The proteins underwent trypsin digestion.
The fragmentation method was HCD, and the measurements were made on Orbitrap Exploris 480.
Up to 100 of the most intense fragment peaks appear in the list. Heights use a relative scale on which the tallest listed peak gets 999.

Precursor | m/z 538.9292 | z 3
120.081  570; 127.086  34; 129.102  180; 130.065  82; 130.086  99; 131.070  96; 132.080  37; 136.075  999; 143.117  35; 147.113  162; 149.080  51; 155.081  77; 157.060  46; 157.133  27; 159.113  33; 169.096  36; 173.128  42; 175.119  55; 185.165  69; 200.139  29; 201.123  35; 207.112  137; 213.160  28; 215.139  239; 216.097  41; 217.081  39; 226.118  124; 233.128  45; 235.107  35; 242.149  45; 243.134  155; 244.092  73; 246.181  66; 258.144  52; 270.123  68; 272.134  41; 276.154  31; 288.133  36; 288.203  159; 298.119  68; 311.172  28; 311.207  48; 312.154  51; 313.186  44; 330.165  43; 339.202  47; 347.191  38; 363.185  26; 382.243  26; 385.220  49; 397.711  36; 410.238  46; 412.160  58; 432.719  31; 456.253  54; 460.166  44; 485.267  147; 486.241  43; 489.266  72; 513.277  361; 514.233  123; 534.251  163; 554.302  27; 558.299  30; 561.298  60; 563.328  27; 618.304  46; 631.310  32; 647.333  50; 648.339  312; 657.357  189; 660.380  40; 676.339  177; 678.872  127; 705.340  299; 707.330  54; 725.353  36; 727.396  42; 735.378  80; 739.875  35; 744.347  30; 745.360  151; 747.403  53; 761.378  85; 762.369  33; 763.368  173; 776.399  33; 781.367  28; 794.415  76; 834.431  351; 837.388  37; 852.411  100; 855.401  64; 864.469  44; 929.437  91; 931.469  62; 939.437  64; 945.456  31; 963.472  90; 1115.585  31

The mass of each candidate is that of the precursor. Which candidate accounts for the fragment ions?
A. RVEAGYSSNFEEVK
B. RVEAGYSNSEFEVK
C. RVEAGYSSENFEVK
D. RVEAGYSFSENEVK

D, i.e. RVEAGYSFSENEVK. b and y ion matches: 9 for A, 9 for B, 9 for C and 12 for D.

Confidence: 99%
Ion assignments:
b2-NH3^2: 120.081
y1-H2O: 129.102
y1-NH3: 130.086
Imm-Y: 136.075
y1: 147.113
y2: 246.181
b3: 385.220
b4: 456.253
internal-SENE: 460.166
y4: 489.266
b5: 513.277
y5: 618.304
b6: 676.339
y6: 705.340
a7: 735.378
b7-H2O: 745.360
b7: 763.368
y7: 852.411
y8: 939.437